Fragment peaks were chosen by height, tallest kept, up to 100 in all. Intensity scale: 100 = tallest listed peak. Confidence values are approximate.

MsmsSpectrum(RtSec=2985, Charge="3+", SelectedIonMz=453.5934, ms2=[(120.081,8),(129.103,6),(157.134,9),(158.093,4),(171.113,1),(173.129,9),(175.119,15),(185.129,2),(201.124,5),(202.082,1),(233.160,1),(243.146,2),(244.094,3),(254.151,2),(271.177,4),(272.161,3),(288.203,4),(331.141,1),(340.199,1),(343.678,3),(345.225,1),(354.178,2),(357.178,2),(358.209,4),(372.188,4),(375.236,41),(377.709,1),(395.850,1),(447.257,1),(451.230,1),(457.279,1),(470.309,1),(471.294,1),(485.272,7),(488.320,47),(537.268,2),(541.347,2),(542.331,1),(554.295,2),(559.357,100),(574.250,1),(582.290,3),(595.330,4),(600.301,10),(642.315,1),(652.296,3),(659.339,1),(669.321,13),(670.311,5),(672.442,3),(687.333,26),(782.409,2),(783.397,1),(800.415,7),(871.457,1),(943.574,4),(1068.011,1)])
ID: KNELDSIALSIR (confidence 99%)
Modifications: none; Formula: C58H103N17O20; Theoretical neutral mass: 1357.7565 Da; Precursor error: +1.4 ppm; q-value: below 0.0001
Fragment matches: {"157.134": "int(IA-28)", "158.093": "y1-17", "173.129": "int(SI-28)", "175.119": "y1", "185.129": "int(IA)", "201.124": "int(SI)", "243.146": "b2", "244.094": "int(NE)", "254.151": "int(SIA-18)", "271.177": "y2-17", "272.161": "int(SIA)", "288.203": "y2", "354.178": "b3-18", "357.178": "int(NEL)", "358.209": "y3-17", "372.188": "b3", "375.236": "y3", "457.279": "a4", "470.309": "y4-18", "471.294": "y4-17", "485.272": "b4", "488.320": "y4", "541.347": "y5-18", "542.331": "y5-17", "559.357": "y5", "582.290": "b5-18", "600.301": "b5", "659.339": "a6", "669.321": "b6-18", "670.311": "b6-17", "672.442": "y6", "687.333": "b6", "782.409": "b7-18", "783.397": "b7-17", "800.415": "b7", "871.457": "b8"}

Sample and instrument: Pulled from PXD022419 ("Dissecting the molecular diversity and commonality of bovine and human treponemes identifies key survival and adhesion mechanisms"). Recorded for this sample: organism: Treponema phagedenis; material: cell pellet. The protein sample was treated with trypsin for digestion. These spectra were measured on Q Exactive.